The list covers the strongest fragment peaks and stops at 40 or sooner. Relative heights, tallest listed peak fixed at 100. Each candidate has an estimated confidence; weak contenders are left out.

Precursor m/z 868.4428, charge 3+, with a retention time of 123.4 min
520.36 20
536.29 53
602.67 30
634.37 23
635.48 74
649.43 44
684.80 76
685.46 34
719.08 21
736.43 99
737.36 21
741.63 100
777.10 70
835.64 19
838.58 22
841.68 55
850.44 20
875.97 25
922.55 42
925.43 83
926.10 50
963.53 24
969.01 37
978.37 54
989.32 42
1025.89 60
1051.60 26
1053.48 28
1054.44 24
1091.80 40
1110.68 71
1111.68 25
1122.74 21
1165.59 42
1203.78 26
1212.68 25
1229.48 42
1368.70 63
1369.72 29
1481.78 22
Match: FVEAQH[+57.0215]SENLGVIAESVSLNFQK
Probability correct: 20%
Other candidates: [+57.0215]-FVEAQHSENLGVIAESVSLNFQK [20%]; none of these [60%]
Fragment assignments for the leading candidate: {"y4": 536.29, "b11²⁺": 635.48, "y5": 649.43, "b12²⁺": 684.80, "y6": 736.43, "y6 isotope": 737.36, "b13²⁺": 741.63, "b14²⁺": 777.10, "y7": 835.64, "b15²⁺": 841.68, "b16-H2O²⁺": 875.97, "y8": 922.55, "b18-H2O²⁺": 969.01, "b18²⁺": 978.37, "y9": 1051.60, "b20²⁺": 1091.80, "y10": 1122.74, "b10": 1212.68, "b22²⁺": 1229.48, "b12": 1368.70, "b12 isotope": 1369.72, "b13": 1481.78}

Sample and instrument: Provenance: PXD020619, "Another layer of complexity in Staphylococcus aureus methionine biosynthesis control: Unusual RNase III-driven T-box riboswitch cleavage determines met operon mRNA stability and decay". Sample origin: Staphylococcus aureus subsp. aureus str. Newman. Sample details: strain: Newman; material: cells; medium: chemically defined medium without methionine; treatment: methionine addition after methionine deprivation; dose: 10 mM methionine; time: 60 min after methionine addition; method: Orbitrap Elite, label-free. enzyme=trypsin. The data were collected using CID fragmentation. Expect fragment mass errors of up to 0.5 m/z.